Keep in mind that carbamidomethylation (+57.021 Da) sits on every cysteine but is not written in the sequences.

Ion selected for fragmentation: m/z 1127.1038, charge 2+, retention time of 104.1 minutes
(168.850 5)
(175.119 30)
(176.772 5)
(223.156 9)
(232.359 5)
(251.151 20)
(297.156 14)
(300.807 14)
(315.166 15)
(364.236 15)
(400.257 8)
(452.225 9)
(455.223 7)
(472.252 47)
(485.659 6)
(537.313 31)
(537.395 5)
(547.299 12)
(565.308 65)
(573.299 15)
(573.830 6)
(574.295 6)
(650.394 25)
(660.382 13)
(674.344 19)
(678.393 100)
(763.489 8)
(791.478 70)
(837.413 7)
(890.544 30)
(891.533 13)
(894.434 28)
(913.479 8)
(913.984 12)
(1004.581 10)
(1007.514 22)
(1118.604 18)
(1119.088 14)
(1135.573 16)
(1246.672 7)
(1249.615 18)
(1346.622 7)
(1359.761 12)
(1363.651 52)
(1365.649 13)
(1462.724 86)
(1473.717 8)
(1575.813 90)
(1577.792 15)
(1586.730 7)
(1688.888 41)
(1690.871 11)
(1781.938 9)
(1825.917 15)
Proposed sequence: IGGSIHLIVNNQLGYTTPAER
Probability: 99%
Alternative assignments: n/a
Theoretical neutral mass: 2252.1913 Da
Mass error: +0.8 ppm
Explained intensity: 85%
Bond coverage: 15 of 20
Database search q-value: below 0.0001
Observed mass: 2252.193 Da
Labelled peaks: 175.119 -> y1 +R; 472.252 -> y4 +PAE; 573.299 -> y5 +T; 674.344 -> y6 +T; 837.413 -> y7 +Y; 894.434 -> y8 +G; 1007.514 -> y9 +L; 1135.573 -> y10 +Q; 1249.615 -> y11 +N; 1363.651 -> y12 +N; 1462.724 -> y13 +V; 1575.813 -> y14 +I; 1688.888 -> y15 +L; 913.479 -> y16(2+) +H; 315.166 -> b4; 565.308 -> b6 +IH; 678.393 -> b7 +L; 791.478 -> b8 +I; 890.544 -> b9 +V; 1004.581 -> b10 +N; 1246.672 -> b12 +NQ; 1359.761 -> b13 +L; 1781.938 -> b17; 455.223 -> y4-NH3; 1346.622 -> y12-NH3; 297.156 -> b4-H2O; 547.299 -> b6-H2O; 660.382 -> b7-H2O; 537.313 -> a6; 650.394 -> a7; 1118.604 -> precursor-NH3(2+); 223.156 -> int IH-CO; 251.151 -> int IH; 364.236 -> int IHL; 913.984 -> y16(2+) iso1

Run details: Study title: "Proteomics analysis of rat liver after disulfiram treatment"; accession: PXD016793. Derived from Rattus norvegicus. Protease for the digest: trypsin. Tandem mass spectra were obtained on Q Exactive by means of HCD fragmentation.